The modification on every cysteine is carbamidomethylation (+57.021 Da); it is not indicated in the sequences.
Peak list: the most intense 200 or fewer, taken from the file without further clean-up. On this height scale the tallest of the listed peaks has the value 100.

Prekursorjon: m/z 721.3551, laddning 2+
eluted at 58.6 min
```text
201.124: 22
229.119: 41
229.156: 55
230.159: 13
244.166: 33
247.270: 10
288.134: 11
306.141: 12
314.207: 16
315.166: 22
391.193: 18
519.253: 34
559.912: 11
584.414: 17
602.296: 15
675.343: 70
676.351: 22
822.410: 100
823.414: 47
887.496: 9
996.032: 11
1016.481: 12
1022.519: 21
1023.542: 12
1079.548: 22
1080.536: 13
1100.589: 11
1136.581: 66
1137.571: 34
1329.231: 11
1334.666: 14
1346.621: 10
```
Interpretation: TGFGGK[Lactyl]FGVQSER, 75% / other, 25%
Ion assignments:
m/z 391.19: y3 +SER
m/z 519.25: y4 +Q
m/z 675.34: y6 +GV
m/z 822.41: y7 +F
m/z 1022.52: y8 +K[Lactyl]
m/z 1079.55: y9 +G
m/z 1136.58: y10 +G
m/z 306.14: b3 +TGF
m/z 288.13: b3-H2O
m/z 602.30: b6-H2O
m/z 315.17: internal GGK[Lactyl]
m/z 676.35: y6 iso1
m/z 823.41: y7 iso1

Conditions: Sample origin: Homo sapiens. Recorded for this sample: strain: HepG2; material: cells; health: hepatoblastoma; genotype: SIRT1 knockout; extract: lysine lactylation peptide enrichment (pan anti-Kla). The peptides result from digestion with trypsin. For these measurements the instrument was Q Exactive HF and fragmentation was done by HCD.